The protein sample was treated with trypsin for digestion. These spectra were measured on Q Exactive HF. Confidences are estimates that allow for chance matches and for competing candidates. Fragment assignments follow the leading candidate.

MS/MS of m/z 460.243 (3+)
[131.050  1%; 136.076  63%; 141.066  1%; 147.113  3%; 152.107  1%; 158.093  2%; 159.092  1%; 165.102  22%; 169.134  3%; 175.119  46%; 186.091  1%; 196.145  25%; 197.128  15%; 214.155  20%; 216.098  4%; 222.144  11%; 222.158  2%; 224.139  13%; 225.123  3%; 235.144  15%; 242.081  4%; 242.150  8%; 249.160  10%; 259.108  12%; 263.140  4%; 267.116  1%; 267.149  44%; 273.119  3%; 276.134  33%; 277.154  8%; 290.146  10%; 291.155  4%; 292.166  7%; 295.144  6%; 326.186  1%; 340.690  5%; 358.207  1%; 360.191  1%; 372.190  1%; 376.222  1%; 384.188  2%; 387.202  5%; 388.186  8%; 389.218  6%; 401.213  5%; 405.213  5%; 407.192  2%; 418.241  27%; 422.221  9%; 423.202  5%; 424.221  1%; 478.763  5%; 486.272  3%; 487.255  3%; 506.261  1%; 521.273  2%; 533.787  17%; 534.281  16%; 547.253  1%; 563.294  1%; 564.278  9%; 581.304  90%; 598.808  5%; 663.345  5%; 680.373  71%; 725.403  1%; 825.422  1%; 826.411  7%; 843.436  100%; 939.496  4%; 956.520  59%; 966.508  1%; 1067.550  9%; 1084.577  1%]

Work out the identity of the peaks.
175.119 = y(1); 290.146 = y(2); 418.241 = y(3); 581.304 = y(4); 291.155 = y(4)++; 680.373 = y(5); 340.690 = y(5)++; 843.436 = y(6); 422.221 = y(6)++; 956.520 = y(7); 478.763 = y(7)++; 1084.577 = y(8); 295.144 = b(2); 423.202 = b(3); 158.093 = y(1)-NH3; 273.119 = y(2)-NH3; 401.213 = y(3)-NH3; 563.294 = y(4)-H2O; 564.278 = y(4)-NH3; 663.345 = y(5)-NH3; 825.422 = y(6)-H2O; 826.411 = y(6)-NH3; 939.496 = y(7)-NH3; 1067.550 = y(8)-NH3; 533.787 = y(8)-H2O++; 534.281 = y(8)-NH3++; 267.149 = a(2); 214.155 = int QL-CO; 235.144 = int YV-CO; 242.150 = int QL; 249.160 = int LY-CO; 263.140 = int YV; 276.134 = int FQ; 277.154 = int LY; 292.166 = int YK; 376.222 = int LYV; 389.218 = int FQL; 405.213 = int QLY; 407.192 = int YKD; 506.261 = int VYKD; 136.076 = imm(Y)

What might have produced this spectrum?
FFQLYVYKDR
ID confidence: confident, 99%

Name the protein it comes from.
(S)-2-hydroxy-acid oxidase (KK1_014425, A0A151SW34), residues 125 to 134.